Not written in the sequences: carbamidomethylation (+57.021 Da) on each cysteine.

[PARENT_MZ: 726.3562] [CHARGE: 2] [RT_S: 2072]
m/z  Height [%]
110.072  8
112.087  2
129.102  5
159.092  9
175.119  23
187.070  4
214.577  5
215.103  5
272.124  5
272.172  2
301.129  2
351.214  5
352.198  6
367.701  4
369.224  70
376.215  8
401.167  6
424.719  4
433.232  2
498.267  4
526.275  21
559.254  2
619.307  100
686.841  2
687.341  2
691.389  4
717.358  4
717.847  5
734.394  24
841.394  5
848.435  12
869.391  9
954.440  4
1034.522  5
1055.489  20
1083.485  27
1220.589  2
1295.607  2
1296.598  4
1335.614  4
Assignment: VDGEWNPREPPR, 0.99
Theoretical neutral mass: 1450.6953 Da | Share of listed intensity explained: 88% | Bonds covered: 9 of 11 | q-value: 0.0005 | Source protein: Sushi, von Willebrand factor type A, EGF and pentraxin domain-containing protein 1 (DPMN_153624, A0A9D4J685) | Protein's organism: Dreissena polymorpha
Labelled peaks: y10^2 619.307, y3 369.224, b9 1083.485, y6-NH3 734.394, y1 175.119, y8^2 526.275, a9 1055.489, y7-NH3 848.435, immonium W 159.092, y6^2 376.215, b4 401.167, y3-NH3 352.198, y3-H2O 351.214, b3 272.124, b2 215.103, y8-NH3 1034.522, p-NH3^2 717.847, y4 498.267, b8 954.440, y11-NH3 1335.614, y6-NH3^2 367.701, int(GE) 187.070, y7-NH3^2 424.719, y2 272.172, immonium R-NH3 112.087, y7^2 433.232, y10-NH3 1220.589, int(WN) 301.129

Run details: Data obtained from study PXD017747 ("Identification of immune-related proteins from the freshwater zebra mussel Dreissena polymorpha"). Species of origin: Dreissena polymorpha. The proteins had been digested by trypsin. Instrument: Q Exactive HF.